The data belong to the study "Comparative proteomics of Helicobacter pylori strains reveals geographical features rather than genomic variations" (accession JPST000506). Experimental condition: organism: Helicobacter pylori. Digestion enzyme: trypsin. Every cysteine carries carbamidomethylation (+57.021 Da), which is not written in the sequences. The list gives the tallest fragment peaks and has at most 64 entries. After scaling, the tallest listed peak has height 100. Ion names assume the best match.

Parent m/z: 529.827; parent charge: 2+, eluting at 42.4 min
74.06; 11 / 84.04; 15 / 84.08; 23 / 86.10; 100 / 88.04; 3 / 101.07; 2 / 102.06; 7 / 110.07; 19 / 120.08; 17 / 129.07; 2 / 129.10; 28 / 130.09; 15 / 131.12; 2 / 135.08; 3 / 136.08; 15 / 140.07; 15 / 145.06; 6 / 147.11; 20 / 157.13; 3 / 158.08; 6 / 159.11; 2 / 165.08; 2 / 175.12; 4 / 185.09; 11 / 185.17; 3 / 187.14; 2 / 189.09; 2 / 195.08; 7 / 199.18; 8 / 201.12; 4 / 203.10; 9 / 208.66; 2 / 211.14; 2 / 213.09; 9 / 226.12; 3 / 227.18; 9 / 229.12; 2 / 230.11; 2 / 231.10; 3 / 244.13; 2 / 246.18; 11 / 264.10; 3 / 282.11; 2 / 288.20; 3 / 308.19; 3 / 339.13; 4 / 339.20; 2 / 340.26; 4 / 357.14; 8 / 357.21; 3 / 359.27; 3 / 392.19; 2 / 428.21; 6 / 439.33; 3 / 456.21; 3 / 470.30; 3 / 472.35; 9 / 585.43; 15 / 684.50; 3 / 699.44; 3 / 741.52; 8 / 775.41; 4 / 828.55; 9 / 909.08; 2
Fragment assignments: 74.06 immonium T | 84.04 immonium E-H2O | 84.08 immonium K-NH3 | 86.10 immonium L/I | 102.06 a1 | 129.10 y1-H2O | 130.09 y1-NH3 | 145.06 internal-SG | 147.11 y1 | 189.09 internal-TS | 199.18 internal-IL-CO | 203.10 a2 | 213.09 b2-H2O | 226.12 internal-SGV-H2O | 227.18 internal-IL | 231.10 b2 | 244.13 internal-SGV | 246.18 y2 | 340.26 internal-ILL | 357.14 b4-H2O | 357.21 internal-SGVI | 359.27 y3 | 439.33 internal-VILL | 456.21 b5-H2O | 472.35 y4 | 585.43 y5 | 684.50 y6 | 741.52 y7 | 828.55 y8
ID: ETSGVILLVK - 0.99
Modified residues: none; Calculated mass: 1057.6383 Da; Explained intensity: 68%; Bonds covered: 8 of 9; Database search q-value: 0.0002; Organism: Helicobacter pylori; Precursor neutral mass: 1057.639 Da